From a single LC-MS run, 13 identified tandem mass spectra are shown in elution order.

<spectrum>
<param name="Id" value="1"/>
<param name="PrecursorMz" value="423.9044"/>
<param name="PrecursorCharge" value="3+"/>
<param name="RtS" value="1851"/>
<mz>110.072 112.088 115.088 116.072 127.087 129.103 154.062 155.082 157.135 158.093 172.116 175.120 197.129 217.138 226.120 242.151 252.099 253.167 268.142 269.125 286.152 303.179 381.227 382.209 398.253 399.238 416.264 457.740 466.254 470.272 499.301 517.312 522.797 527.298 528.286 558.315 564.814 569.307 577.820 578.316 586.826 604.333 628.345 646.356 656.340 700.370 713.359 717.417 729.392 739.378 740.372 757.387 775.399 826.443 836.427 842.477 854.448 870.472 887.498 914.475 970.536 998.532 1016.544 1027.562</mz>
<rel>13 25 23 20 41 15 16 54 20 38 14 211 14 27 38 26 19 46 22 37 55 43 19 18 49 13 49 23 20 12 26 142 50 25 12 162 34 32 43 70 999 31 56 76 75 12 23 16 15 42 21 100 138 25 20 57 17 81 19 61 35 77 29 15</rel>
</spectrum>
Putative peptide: PGALREETLQR, probability 99%
Monoisotopic mass: 1268.6837 Da
Intensity explained: 74%
Bond coverage: 10 of 10
Residues the ladder does not order: none
Assigned peaks: 112.088 [imm R-NH3]; 127.087 [a2]; 155.082 [b2]; 158.093 [y1-NH3]; 175.120 [y1]; 226.120 [b3]; 242.151 [internal-LQ]; 286.152 [y2-NH3]; 303.179 [y2]; 398.253 [y3-H2O]; 399.238 [y3-NH3]; 416.264 [y3]; 457.740 [y7-NH3++]; 466.254 [y7++]; 470.272 [internal-ALRE]; 499.301 [y4-H2O]; 517.312 [y4]; 522.797 [y8++]; 558.315 [y9++]; 577.820 [y10-H2O++]; 578.316 [y10-NH3++]; 586.826 [y10++]; 628.345 [y5-H2O]; 646.356 [y5]; 757.387 [y6-H2O]; 775.399 [y6]; 826.443 [a8]; 836.427 [b8-H2O]; 854.448 [b8]; 914.475 [y7-NH3]; 1027.562 [y8-NH3]

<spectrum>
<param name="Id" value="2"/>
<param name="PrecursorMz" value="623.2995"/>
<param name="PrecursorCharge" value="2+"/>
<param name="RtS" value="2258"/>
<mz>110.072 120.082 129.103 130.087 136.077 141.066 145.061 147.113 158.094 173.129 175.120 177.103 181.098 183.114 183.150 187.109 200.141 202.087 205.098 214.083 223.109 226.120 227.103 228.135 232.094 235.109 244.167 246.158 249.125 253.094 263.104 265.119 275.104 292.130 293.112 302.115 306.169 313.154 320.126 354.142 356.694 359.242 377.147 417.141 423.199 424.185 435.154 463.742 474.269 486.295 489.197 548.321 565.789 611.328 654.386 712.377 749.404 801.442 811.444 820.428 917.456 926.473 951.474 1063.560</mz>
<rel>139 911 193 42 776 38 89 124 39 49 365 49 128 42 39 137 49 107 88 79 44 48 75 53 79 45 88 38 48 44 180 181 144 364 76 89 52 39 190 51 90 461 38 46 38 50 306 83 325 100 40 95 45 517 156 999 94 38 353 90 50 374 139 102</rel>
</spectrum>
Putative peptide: DGFN(deam)VTHDLAR, probability 99%
Monoisotopic mass: 1244.5786 Da
Intensity explained: 63%
Bond coverage: 9 of 10
Residues the ladder does not order: G2-F3
Assigned peaks: 110.072 [imm H]; 120.082 [imm F]; 145.061 [a2]; 158.094 [y1-NH3]; 175.120 [y1]; 177.103 [internal-GF-CO]; 205.098 [internal-GF]; 235.109 [internal-FN(deam)-CO]; 246.158 [y2]; 253.094 [internal-HD]; 263.104 [internal-FN(deam)]; 292.130 [a3]; 302.115 [b3-H2O]; 306.169 [y5++]; 320.126 [b3]; 354.142 [internal-THD]; 356.694 [y6++]; 359.242 [y3]; 417.141 [b4-H2O]; 435.154 [b4]; 463.742 [y8++]; 474.269 [y4]; 565.789 [y10++]; 611.328 [y5]; 712.377 [y6]; 811.444 [y7]; 926.473 [y8]

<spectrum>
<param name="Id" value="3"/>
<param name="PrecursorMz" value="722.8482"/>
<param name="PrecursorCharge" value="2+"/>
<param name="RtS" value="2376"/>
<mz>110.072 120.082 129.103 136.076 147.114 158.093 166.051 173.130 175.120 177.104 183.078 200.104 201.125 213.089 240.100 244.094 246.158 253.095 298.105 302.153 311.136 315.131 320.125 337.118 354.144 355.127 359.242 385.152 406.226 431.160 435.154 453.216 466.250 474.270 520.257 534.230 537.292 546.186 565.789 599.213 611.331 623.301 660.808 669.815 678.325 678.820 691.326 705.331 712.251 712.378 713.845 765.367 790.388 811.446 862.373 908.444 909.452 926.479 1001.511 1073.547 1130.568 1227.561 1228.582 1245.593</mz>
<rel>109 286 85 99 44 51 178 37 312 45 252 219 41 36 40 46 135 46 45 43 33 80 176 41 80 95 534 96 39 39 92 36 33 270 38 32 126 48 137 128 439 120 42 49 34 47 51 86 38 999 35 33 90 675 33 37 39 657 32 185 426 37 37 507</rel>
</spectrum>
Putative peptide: AQDGFN(deam)VTHDLAR, probability 99%
Monoisotopic mass: 1443.6743 Da
Intensity explained: 80%
Bond coverage: 11 of 12
Residues the ladder does not order: A1-Q2
Assigned peaks: 110.072 [imm H]; 120.082 [imm F]; 158.093 [y1-NH3]; 173.130 [internal-VT-CO]; 175.120 [y1]; 183.078 [b2-NH3]; 200.104 [b2]; 201.125 [internal-VT]; 244.094 [internal-QD]; 246.158 [y2]; 253.095 [internal-HD]; 298.105 [b3-NH3]; 315.131 [b3]; 320.125 [internal-DGF]; 354.144 [b4-H2O]; 355.127 [b4-NH3]; 359.242 [y3]; 406.226 [y7++]; 435.154 [internal-DGFN(deam)]; 474.270 [y4]; 565.789 [y10++]; 611.331 [y5]; 623.301 [y11++]; 678.325 [y12-H2O++]; 678.820 [y12-NH3++]; 712.378 [y6]; 713.845 [prec-H2O++]; 811.446 [y7]; 909.452 [y8-NH3]; 926.479 [y8]; 1073.547 [y9]; 1130.568 [y10]; 1245.593 [y11]

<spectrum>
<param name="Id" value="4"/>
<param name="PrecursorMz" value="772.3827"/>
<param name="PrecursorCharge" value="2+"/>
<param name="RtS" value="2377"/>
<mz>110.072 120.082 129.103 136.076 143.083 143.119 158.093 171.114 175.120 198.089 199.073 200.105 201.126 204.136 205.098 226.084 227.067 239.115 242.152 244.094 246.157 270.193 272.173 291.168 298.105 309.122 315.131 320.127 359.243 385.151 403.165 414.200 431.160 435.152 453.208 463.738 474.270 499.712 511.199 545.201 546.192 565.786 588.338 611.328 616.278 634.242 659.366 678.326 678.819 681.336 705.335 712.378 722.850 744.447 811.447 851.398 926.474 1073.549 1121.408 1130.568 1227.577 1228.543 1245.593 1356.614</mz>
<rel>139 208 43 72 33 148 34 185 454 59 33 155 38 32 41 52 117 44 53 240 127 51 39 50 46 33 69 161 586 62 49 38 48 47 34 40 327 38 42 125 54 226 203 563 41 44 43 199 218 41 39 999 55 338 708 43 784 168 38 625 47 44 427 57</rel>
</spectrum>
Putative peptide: VAQDGFN(deam)VTHDLAR, probability 99%
Monoisotopic mass: 1542.7427 Da
Intensity explained: 80%
Bond coverage: 13 of 13
Residues the ladder does not order: none
Assigned peaks: 110.072 [imm H]; 120.082 [imm F]; 143.119 [a2]; 158.093 [y1-NH3]; 171.114 [b2]; 175.120 [y1]; 200.105 [internal-AQ]; 201.126 [internal-VT]; 205.098 [internal-GF]; 239.115 [internal-TH]; 244.094 [internal-QD]; 246.157 [y2]; 315.131 [internal-AQD]; 320.127 [internal-DGF]; 359.243 [y3]; 414.200 [b4]; 435.152 [internal-DGFN(deam)]; 453.208 [b5-H2O]; 463.738 [y8++]; 474.270 [y4]; 565.786 [y10++]; 611.328 [y5]; 678.326 [y12-H2O++]; 678.819 [y12-NH3++]; 712.378 [y6]; 722.850 [y13++]; 811.447 [y7]; 926.474 [y8]; 1073.549 [y9]; 1130.568 [y10]; 1227.577 [y11-H2O]; 1245.593 [y11]

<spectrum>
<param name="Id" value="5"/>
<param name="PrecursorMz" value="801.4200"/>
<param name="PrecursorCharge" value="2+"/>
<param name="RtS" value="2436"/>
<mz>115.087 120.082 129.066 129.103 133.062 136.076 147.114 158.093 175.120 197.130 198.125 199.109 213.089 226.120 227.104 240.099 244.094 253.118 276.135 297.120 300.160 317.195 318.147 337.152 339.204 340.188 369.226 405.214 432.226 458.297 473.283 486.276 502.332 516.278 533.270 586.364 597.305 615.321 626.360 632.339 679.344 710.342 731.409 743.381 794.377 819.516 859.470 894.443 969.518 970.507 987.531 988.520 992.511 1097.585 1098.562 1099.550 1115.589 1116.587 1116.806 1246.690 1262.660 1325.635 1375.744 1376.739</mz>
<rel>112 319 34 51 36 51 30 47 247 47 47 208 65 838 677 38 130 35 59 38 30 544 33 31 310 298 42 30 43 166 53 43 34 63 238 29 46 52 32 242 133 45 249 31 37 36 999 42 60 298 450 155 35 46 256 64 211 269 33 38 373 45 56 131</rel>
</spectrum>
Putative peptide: PQ(deam)IFQQGAVVTDAAR, probability 98%
Monoisotopic mass: 1600.8209 Da
Intensity explained: 66%
Bond coverage: 11 of 14
Residues the ladder does not order: P1-Q2, G7-A8
Assigned peaks: 120.082 [imm F]; 129.066 [internal-GA]; 158.093 [y1-NH3]; 175.120 [y1]; 199.109 [a2]; 227.104 [b2]; 276.135 [internal-FQ]; 317.195 [y3]; 340.188 [b3]; 432.226 [y4]; 533.270 [y5]; 597.305 [b5-H2O]; 615.321 [b5]; 632.339 [y6]; 731.409 [y7]; 743.381 [b6]; 859.470 [y9]; 969.518 [y10-H2O]; 970.507 [b9]; 987.531 [y10]; 1097.585 [y11-H2O]; 1098.562 [y11-NH3]; 1115.589 [y11]; 1116.587 [y11 isotope]; 1262.660 [y12]; 1375.744 [y13]

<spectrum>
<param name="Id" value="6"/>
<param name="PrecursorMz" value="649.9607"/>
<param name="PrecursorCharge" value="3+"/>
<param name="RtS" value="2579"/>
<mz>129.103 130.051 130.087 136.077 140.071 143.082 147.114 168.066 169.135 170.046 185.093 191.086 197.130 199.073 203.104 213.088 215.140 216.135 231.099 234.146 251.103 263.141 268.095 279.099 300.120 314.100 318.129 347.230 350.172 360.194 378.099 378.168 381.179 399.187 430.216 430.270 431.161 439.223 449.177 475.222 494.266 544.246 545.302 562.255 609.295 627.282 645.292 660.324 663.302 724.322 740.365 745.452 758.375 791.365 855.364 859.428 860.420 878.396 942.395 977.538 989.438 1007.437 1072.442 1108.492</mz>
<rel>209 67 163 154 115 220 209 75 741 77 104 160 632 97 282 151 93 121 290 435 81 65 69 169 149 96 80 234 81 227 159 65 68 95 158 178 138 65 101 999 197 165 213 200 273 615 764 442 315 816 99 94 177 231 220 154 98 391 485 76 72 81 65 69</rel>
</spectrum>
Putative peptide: PVYDSTITESMDDM(ox)LSK, probability 99%
Monoisotopic mass: 1946.8489 Da
Intensity explained: 78%
Bond coverage: 13 of 16
Residues the ladder does not order: P1-V2, I7-E9
Assigned peaks: 129.103 [y1-H2O]; 130.087 [y1-NH3]; 136.077 [imm Y]; 147.114 [y1]; 169.135 [a2]; 197.130 [b2]; 203.104 [internal-TE-CO]; 213.088 [internal-TE-H2O]; 215.140 [internal-TI]; 216.135 [y2-H2O]; 231.099 [internal-TE]; 234.146 [y2]; 251.103 [internal-YD-CO]; 263.141 [internal-VY]; 279.099 [internal-YD]; 300.120 [internal-TES-H2O]; 318.129 [internal-TES]; 347.230 [y3]; 360.194 [b3]; 378.099 [internal-DDM(ox)]; 378.168 [internal-VYD]; 430.270 [y4-CH4SO]; 475.222 [b4]; 494.266 [y4]; 544.246 [b5-H2O]; 562.255 [b5]; 609.295 [y5]; 645.292 [b6-H2O]; 660.324 [y6-CH4SO]; 663.302 [b6]; 724.322 [y6]; 758.375 [b7-H2O]; 791.365 [y7-CH4SO]; 855.364 [y7]; 859.428 [b8-H2O]; 878.396 [y8-CH4SO]; 942.395 [y8]; 1007.437 [y9-CH4SO]; 1108.492 [y10-CH4SO]

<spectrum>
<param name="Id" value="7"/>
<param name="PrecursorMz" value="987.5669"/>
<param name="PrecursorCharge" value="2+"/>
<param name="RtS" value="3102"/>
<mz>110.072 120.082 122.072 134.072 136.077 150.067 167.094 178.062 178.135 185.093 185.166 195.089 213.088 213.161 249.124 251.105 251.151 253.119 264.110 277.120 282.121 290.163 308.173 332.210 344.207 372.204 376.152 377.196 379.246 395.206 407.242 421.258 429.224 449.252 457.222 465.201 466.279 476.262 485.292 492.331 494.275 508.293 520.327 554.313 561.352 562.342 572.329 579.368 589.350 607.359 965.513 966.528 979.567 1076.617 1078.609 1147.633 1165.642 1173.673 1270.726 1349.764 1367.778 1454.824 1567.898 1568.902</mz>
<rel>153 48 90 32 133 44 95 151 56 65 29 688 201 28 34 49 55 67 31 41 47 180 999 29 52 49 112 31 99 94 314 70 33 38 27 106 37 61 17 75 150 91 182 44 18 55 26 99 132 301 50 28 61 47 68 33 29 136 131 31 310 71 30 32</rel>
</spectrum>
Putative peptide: GHLVLSPPPPHTGPALISAL, probability 90%
Monoisotopic mass: 1973.1098 Da
Intensity explained: 65%
Bond coverage: 9 of 19
Residues the ladder does not order: G1-H2, H11-L20
Assigned peaks: 110.072 [imm H]; 167.094 [a2]; 185.093 [internal-SP]; 185.166 [internal-LV-CO]; 195.089 [b2]; 213.161 [internal-LV]; 251.151 [internal-HL]; 290.163 [b3-H2O]; 308.173 [b3]; 379.246 [a4]; 407.242 [b4]; 429.224 [internal-PPPH]; 492.331 [a5]; 520.327 [b5]; 579.368 [a6]; 589.350 [b6-H2O]; 607.359 [b6]; 979.567 [y10]; 1076.617 [y11]; 1173.673 [y12]; 1270.726 [y13]; 1349.764 [y14-H2O]; 1367.778 [y14]; 1454.824 [y15]; 1567.898 [y16]; 1568.902 [y16 isotope]

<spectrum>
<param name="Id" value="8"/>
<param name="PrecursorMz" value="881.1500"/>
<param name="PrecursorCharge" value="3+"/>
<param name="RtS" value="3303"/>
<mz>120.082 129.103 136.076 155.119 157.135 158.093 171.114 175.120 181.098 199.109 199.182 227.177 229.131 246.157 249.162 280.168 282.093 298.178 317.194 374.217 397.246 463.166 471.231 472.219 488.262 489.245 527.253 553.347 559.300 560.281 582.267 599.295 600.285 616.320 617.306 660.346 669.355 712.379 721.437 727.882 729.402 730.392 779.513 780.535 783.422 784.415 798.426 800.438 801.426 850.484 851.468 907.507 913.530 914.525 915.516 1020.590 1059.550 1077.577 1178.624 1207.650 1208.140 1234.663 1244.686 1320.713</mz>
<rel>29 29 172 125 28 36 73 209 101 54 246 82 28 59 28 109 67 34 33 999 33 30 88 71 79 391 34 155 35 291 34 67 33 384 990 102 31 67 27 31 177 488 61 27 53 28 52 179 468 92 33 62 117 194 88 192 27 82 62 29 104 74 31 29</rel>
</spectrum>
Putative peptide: LLPTVVRPAEGLC(cam)GTYLALGAN(deam)GAAR, probability 99%
Monoisotopic mass: 2640.4058 Da
Intensity explained: 66%
Bond coverage: 14 of 25
Residues the ladder does not order: P3-V5, V6-R7, P8-G14, Y16-L17
Assigned peaks: 136.076 [imm Y]; 158.093 [y1-NH3]; 171.114 [internal-GL]; 175.120 [y1]; 181.098 [internal-PT-H2O]; 199.109 [internal-PT]; 199.182 [a2]; 227.177 [b2]; 229.131 [y2-NH3]; 246.157 [y2]; 280.168 [internal-PTV-H2O]; 298.178 [internal-PTV]; 317.194 [y3]; 374.217 [y4]; 397.246 [internal-PTVV]; 472.219 [y5-NH3]; 489.245 [y5]; 553.347 [internal-PTVVR]; 560.281 [y6]; 617.306 [y7]; 730.392 [y8]; 779.513 [b7]; 801.426 [y9]; 1059.550 [y21++]; 1077.577 [y11]; 1178.624 [y12]; 1208.140 [y24++]

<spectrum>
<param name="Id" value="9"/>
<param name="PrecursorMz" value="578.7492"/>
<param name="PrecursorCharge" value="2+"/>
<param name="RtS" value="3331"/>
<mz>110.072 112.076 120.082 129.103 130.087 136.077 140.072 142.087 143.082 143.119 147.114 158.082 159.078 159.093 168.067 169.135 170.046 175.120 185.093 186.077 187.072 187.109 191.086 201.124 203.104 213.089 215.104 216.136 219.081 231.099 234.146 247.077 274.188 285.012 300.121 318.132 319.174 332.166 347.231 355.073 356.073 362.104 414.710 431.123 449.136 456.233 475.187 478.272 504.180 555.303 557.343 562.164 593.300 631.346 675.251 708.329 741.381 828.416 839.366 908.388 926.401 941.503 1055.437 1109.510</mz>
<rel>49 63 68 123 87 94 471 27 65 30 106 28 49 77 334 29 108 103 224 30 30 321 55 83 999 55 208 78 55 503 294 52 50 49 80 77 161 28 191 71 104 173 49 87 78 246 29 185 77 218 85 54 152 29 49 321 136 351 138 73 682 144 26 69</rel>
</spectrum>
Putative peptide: TESMDDMLSK, probability 99%
Monoisotopic mass: 1155.4788 Da
Intensity explained: 52%
Bond coverage: 9 of 9
Residues the ladder does not order: none
Assigned peaks: 129.103 [y1-H2O]; 130.087 [y1-NH3]; 147.114 [y1]; 191.086 [internal-SM-CO]; 201.124 [internal-LS]; 203.104 [a2]; 213.089 [b2-H2O]; 216.136 [y2-H2O]; 219.081 [internal-SM]; 231.099 [b2]; 234.146 [y2]; 247.077 [internal-MD]; 300.121 [b3-H2O]; 318.132 [b3]; 332.166 [internal-MLS]; 347.231 [y3]; 362.104 [internal-MDD]; 449.136 [internal-SMDD]; 475.187 [internal-DDML]; 478.272 [y4]; 593.300 [y5]; 708.329 [y6]; 839.366 [y7]; 908.388 [y8-H2O]; 926.401 [y8]; 1055.437 [y9]

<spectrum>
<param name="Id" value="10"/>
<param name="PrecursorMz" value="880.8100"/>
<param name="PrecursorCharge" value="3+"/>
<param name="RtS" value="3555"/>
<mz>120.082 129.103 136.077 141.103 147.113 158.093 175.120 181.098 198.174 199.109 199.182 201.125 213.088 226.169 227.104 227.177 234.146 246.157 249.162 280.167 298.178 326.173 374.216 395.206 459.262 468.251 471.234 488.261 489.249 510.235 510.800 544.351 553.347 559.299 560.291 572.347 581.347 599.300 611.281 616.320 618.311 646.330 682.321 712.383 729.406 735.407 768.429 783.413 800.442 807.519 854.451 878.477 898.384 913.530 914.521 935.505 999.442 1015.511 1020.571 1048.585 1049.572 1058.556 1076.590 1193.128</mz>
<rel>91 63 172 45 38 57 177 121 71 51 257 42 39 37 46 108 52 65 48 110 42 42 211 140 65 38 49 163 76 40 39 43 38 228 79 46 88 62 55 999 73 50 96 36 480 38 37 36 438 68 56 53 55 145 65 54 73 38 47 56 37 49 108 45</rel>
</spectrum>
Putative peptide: LLPTVVRPAEGLC(cam)GTYLALGANGAAR, probability 90%
Monoisotopic mass: 2639.4217 Da
Intensity explained: 65%
Bond coverage: 11 of 25
Residues the ladder does not order: P3-T15, G23-A24
Assigned peaks: 136.077 [imm Y]; 158.093 [y1-NH3]; 175.120 [y1]; 181.098 [internal-PT-H2O]; 199.109 [internal-PT]; 199.182 [a2]; 201.125 [internal-TV]; 227.177 [b2]; 246.157 [y2]; 280.167 [internal-PTV-H2O]; 298.178 [internal-PTV]; 374.216 [y4]; 468.251 [internal-PAEGL]; 471.234 [y5-NH3]; 488.261 [y5]; 553.347 [internal-PTVVR]; 559.299 [y6]; 616.320 [y7]; 712.383 [y8-NH3]; 729.406 [y8]; 783.413 [y9-NH3]; 800.442 [y9]; 913.530 [y10]; 1076.590 [y11]

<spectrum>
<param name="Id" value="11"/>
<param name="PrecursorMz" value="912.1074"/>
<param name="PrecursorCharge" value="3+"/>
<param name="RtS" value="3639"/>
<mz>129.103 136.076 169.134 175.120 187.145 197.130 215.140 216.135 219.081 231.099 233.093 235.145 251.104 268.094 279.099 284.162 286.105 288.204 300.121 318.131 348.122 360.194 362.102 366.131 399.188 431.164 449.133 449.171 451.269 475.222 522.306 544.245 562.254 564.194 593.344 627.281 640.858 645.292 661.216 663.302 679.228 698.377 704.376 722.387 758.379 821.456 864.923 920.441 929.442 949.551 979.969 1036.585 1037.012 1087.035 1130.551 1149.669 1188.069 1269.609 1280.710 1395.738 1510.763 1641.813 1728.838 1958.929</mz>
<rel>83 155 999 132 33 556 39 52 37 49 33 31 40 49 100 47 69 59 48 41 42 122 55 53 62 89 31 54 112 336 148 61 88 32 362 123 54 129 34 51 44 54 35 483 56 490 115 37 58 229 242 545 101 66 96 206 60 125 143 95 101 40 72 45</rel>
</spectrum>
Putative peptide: PVYDSTITESMDDMLSKVEAAYLR, probability 99%
Monoisotopic mass: 2733.2877 Da
Intensity explained: 90%
Bond coverage: 22 of 23
Residues the ladder does not order: P1-V2
Assigned peaks: 136.076 [imm Y]; 169.134 [a2]; 175.120 [y1]; 187.145 [internal-TI-CO]; 197.130 [b2]; 215.140 [internal-TI]; 216.135 [internal-SK]; 219.081 [internal-SM]; 231.099 [internal-TE]; 251.104 [internal-YD-CO]; 279.099 [internal-YD]; 288.204 [y2]; 300.121 [internal-TES-H2O]; 318.131 [internal-TES]; 348.122 [internal-ESM]; 360.194 [b3]; 362.102 [internal-MDD]; 366.131 [internal-YDS]; 449.133 [internal-SMDD]; 449.171 [internal-TESM]; 451.269 [y3]; 475.222 [b4]; 522.306 [y4]; 544.245 [b5-H2O]; 562.254 [b5]; 593.344 [y5]; 640.858 [y11++]; 645.292 [b6-H2O]; 663.302 [b6]; 698.377 [y12++]; 704.376 [y6-H2O]; 722.387 [y6]; 758.379 [b7-H2O]; 821.456 [y7]; 864.923 [y15++]; 920.441 [y16-H2O++]; 929.442 [y16++]; 949.551 [y8]; 979.969 [y17++]; 1036.585 [y9]; 1087.035 [y19++]; 1130.551 [y20++]; 1149.669 [y10]; 1188.069 [y21++]; 1269.609 [y22++]; 1280.710 [y11]; 1395.738 [y12]; 1510.763 [y13]; 1641.813 [y14]; 1728.838 [y15]; 1958.929 [y17]

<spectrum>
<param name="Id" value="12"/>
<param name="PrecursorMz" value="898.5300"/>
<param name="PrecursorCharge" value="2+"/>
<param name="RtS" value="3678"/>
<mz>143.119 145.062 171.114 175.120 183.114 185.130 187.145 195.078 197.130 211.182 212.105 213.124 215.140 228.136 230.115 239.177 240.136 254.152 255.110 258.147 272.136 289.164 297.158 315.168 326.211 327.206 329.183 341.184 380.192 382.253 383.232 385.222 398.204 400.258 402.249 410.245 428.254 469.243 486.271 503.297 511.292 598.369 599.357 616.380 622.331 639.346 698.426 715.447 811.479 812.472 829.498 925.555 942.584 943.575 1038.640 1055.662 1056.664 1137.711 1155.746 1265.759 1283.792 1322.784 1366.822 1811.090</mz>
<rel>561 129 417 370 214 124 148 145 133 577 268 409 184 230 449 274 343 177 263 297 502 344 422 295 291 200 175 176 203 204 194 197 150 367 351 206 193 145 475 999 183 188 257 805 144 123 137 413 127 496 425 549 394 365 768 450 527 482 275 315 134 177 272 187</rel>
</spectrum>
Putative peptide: (ac)-LSGLTQVLLNVLTLNR, probability 90%
Monoisotopic mass: 1795.0567 Da
Intensity explained: 66%
Bond coverage: 9 of 15
Residues the ladder does not order: L1-V7
Assigned peaks: 143.119 [internal-GL-CO]; 145.062 [internal-SG]; 171.114 [internal-GL]; 175.120 [y1]; 212.105 [internal-TQ-H2O]; 215.140 [a2]; 228.136 [internal-QV]; 230.115 [internal-TQ]; 240.136 [internal-SGL-H2O]; 258.147 [internal-SGL]; 272.136 [y2-NH3]; 289.164 [y2]; 327.206 [internal-LNV]; 329.183 [internal-TQV]; 385.222 [y3-NH3]; 402.249 [y3]; 428.254 [internal-NVLT]; 486.271 [y4-NH3]; 503.297 [y4]; 598.369 [y5-H2O]; 599.357 [y5-NH3]; 616.380 [y5]; 698.426 [y6-NH3]; 715.447 [y6]; 811.479 [y7-H2O]; 812.472 [y7-NH3]; 829.498 [y7]; 925.555 [y8-NH3]; 942.584 [y8]; 1038.640 [y9-NH3]; 1055.662 [y9]; 1056.664 [y9 isotope]; 1137.711 [y10-NH3]; 1265.759 [y11-NH3]; 1366.822 [y12-NH3]

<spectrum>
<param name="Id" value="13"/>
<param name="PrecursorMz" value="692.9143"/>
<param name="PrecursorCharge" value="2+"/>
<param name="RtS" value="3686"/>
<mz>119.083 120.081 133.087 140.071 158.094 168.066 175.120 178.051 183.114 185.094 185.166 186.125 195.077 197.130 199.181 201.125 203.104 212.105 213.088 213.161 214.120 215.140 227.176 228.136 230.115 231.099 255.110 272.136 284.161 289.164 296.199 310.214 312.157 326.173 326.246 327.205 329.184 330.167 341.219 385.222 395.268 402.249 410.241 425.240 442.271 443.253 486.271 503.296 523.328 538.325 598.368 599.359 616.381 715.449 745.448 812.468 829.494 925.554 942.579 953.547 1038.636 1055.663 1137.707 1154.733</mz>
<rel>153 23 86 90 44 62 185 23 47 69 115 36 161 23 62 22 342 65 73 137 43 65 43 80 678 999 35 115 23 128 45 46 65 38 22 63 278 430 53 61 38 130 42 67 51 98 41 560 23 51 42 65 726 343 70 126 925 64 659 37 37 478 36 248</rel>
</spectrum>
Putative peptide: TQ(deam)VLLNVLTLNR, probability 99%
Monoisotopic mass: 1383.8086 Da
Intensity explained: 81%
Bond coverage: 10 of 11
Residues the ladder does not order: T1-Q2
Assigned peaks: 158.094 [y1-NH3]; 175.120 [y1]; 185.166 [internal-VL-CO]; 186.125 [internal-NV-CO]; 197.130 [internal-LT-H2O]; 199.181 [internal-LL-CO]; 203.104 [a2]; 213.088 [b2-H2O]; 213.161 [internal-VL]; 214.120 [internal-NV]; 215.140 [internal-LT]; 227.176 [internal-LL]; 228.136 [internal-LN]; 231.099 [b2]; 272.136 [y2-NH3]; 289.164 [y2]; 312.157 [b3-H2O]; 326.246 [internal-VLL]; 327.205 [internal-LNV]; 329.184 [internal-TLN]; 330.167 [b3]; 341.219 [internal-LLN]; 385.222 [y3-NH3]; 402.249 [y3]; 425.240 [b4-H2O]; 442.271 [internal-LTLN]; 443.253 [b4]; 486.271 [y4-NH3]; 503.296 [y4]; 538.325 [b5-H2O]; 598.368 [y5-H2O]; 599.359 [y5-NH3]; 616.381 [y5]; 715.449 [y6]; 812.468 [y7-NH3]; 829.494 [y7]; 925.554 [y8-NH3]; 942.579 [y8]; 1038.636 [y9-NH3]; 1055.663 [y9]; 1137.707 [y10-NH3]; 1154.733 [y10]

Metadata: The sample was prepared from Homo sapiens. Fragmentation used: HCD.